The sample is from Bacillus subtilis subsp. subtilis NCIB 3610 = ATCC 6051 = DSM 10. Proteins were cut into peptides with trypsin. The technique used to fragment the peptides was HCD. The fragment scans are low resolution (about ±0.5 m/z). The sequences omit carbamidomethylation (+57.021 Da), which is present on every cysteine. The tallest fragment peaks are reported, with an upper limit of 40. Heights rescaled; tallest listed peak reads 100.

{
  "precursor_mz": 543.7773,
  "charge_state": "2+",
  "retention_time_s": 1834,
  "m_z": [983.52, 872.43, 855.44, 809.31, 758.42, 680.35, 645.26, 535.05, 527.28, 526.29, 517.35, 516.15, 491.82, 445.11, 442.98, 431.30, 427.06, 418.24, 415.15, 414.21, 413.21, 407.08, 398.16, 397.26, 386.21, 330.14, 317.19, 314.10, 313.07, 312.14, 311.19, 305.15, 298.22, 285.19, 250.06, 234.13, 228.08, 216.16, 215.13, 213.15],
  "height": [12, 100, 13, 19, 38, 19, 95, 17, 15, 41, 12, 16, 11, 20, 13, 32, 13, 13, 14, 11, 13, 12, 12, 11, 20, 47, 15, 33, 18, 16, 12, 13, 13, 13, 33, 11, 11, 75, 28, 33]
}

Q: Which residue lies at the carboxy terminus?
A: Residue: lysine (K).

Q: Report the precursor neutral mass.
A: Subtract 1.00728 from the m/z and multiply the result by 2: 1085.540 Da.

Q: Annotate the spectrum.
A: 234.13 y2, 250.06 a2, 305.15 y3, 407.08 b3, 418.24 y4, 535.05 parent-H2O++, 680.35 y6, 809.31 y7

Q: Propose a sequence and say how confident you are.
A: NYEYVLASK (confidence 99%)

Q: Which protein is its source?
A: Dipeptide transport system permease protein DppC (dppC, P26904), residues 208 to 216.

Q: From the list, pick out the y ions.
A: y2, y3, y4, y6 and y7.

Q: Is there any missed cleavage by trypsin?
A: No site was missed.